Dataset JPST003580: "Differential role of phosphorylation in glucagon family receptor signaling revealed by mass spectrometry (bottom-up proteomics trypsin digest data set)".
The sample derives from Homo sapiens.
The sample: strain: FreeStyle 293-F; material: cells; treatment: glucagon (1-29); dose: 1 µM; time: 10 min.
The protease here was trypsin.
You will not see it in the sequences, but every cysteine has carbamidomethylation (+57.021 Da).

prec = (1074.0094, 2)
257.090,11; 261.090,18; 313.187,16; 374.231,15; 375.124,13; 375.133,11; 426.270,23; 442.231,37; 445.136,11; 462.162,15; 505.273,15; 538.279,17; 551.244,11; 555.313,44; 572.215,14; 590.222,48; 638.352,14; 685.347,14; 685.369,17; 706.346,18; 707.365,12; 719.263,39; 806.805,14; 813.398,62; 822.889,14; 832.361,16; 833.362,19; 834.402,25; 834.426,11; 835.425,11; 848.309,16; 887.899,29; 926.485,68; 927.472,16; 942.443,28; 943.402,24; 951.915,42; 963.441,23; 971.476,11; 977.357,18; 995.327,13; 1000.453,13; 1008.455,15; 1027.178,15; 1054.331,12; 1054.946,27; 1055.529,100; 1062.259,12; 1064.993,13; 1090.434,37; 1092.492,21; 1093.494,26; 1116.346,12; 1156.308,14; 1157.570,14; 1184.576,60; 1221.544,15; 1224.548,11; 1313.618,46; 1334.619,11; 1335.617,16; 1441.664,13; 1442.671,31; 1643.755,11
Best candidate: IAQLEEELEEEQSNMELL
P(correct): 99%
Calculated monoisotopic mass: 2145.9987 Da; Error: +2.6 ppm; Explained intensity: 50%; Bonds covered: 11 of 17; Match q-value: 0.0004; From protein: Myosin-10 (MYH10, P35580); Position in protein: 1738-1755; Taxon: Homo sapiens; Measured neutral mass: 2146.004 Da; Termini: one end was not made by the enzyme; Order not shown by the fragments: I1-Q3, S13-N14, E16-L18
Labelled peaks:
| m/z | ion |
|---|---|
| 261.090 | int(ME) |
| 313.187 | b3 |
| 374.231 | y3 |
| 375.133 | int(NME) |
| 426.270 | b4 |
| 442.231 | int(AQLE) |
| 505.273 | y4 |
| 538.279 | b5-NH3 |
| 555.313 | b5 |
| 706.346 | y6 |
| 813.398 | b7 |
| 834.402 | y7 |
| 926.485 | b8 |
| 963.441 | y8 |
| 1055.529 | b9 |
| 1064.993 | parent-H2O(2+) |
| 1092.492 | y9 |
| 1093.494 | y9 iso1 |
| 1184.576 | b10 |
| 1221.544 | y10 |
| 1313.618 | b11 |
| 1334.619 | y11 |
| 1335.617 | y11 iso1 |
| 1441.664 | b12 |